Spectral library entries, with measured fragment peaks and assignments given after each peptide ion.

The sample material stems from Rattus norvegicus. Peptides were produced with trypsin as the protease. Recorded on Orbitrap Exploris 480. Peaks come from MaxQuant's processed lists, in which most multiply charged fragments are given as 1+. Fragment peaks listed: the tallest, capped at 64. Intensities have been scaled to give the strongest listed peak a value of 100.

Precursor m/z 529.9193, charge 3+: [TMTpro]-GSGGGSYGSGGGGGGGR
112.087:2 (imm. R-NH3)
115.050:3 (int GG)
117.066:2 (int SG-CO)
119.049:2
136.075:100 (imm. Y)
145.061:5 (int SG)
156.077:2
158.092:3 (y1-NH3)
175.119:4 (y1)
180.480:1
184.072:7 (int SGG-H2O)
188.070:2
202.082:2 (int SGG)
215.113:2 (y2-NH3)
221.092:2 (int YG)
223.107:4
227.072:1
227.083:6
229.093:1 (int GGGG)
232.140:2 (y2)
244.643:5
259.102:1 (int SGGG)
272.135:1 (y3-NH3)
273.153:1
282.159:3
289.163:1 (y3)
290.112:1
310.671:1
329.156:2 (y4-NH3)
331.183:3
338.235:2
340.187:1
345.179:2
346.183:4 (y4)
354.186:3
355.137:2
362.236:2 (b1)
386.178:1 (y5-NH3)
403.205:6 (y5)
412.714:4
426.712:2
443.200:2 (y6-NH3)
446.258:1
449.267:2 (b2)
460.226:14 (y6)
506.289:7 (b3)
517.247:16 (y7)
563.310:10 (b4)
574.269:28 (y8)
620.332:27 (b5)
643.289:2 (y9-H2O)
653.270:1
661.301:19 (y9)
677.354:1
679.368:14 (a6)
683.284:2
689.354:27 (b6-H2O)
700.311:18 (y10-H2O)
707.363:42 (b6)
718.321:39 (y10)
842.433:4 (a7)
863.378:2 (y11-H2O)
870.431:1 (b7)
881.384:4 (y11)
ID confidence: confident, 99%

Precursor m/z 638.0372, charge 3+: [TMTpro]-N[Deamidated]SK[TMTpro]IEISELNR
112.086:2 (imm. R-NH3)
158.092:2 (y1-NH3)
175.118:15 (y1)
230.169:9
233.179:2
272.134:3 (y2-NH3)
305.213:4 (intact tag)
320.224:8
323.224:4
402.244:7 (y3)
404.281:3
420.240:24 (b1)
459.265:15
517.364:3
618.318:4 (y5)
630.449:2
731.401:9 (y6)
817.517:2
860.445:6 (y7)
872.498:2
939.571:3 (b3)
973.527:4 (y8)
1027.576:3
1052.654:5 (b4)
1101.625:2
1115.634:8
1119.648:31
1181.696:9 (b5)
1294.782:3 (b6)
1315.699:2
1320.714:6
1332.719:15
1337.737:31
1362.719:3
1363.801:2 (b7-H2O)
1366.734:3
1381.812:2 (b7)
1452.761:4
1492.858:38 (y10)
1510.854:8 (b8)
1520.785:2
1527.806:5
1574.799:6
1579.816:6
1585.833:8
1591.816:26
1597.836:17
1601.853:6
1603.856:30
1607.884:5
1622.814:2
1623.936:2 (b9)
1625.829:2
1631.852:8
1679.919:2
1682.930:6
1733.932:6
1739.953:17
1751.953:49
1756.969:100
1780.947:3
1784.961:4
1894.075:4
1911.090:22
ID confidence: confident, 99%

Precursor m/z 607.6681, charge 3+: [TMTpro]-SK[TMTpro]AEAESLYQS
110.071:2
119.049:4
120.080:3
136.075:100 (imm. Y)
169.133:2
175.119:3
178.053:2
181.061:2
181.097:7
198.087:3
199.071:8
201.086:3 (int AE)
210.025:3
216.097:19 (y2-H2O)
217.081:13 (y2-NH3)
227.080:9
230.169:3
232.176:2
233.131:1
233.180:3
234.108:6 (y2)
270.108:2
292.128:8 (int YQ)
305.214:3 (intact tag)
321.209:6
322.186:4
380.144:3 (y3-NH3)
412.777:6 (b2(2+))
425.236:2
434.297:1
448.295:8 (b3(2+))
451.318:4
498.820:3
519.307:2
576.321:13
631.407:2
634.377:1
689.912:3
745.404:2
748.377:2
794.946:1
819.414:2
996.503:2
1024.626:37 (b4)
1065.571:2
1067.666:4 (a5)
1068.581:2
1070.589:1
1095.663:20 (b5)
1134.590:1
1138.603:5
1152.603:3
1156.615:7
1196.710:11 (a6)
1224.705:60 (b6)
1241.701:2
1265.678:1
1270.700:3
1283.741:18 (a7)
1293.726:60 (b7-H2O)
1311.737:95 (b7)
1396.825:16 (a8)
1406.812:19 (b8-H2O)
1424.821:20 (b8)
ID confidence: confident, 99%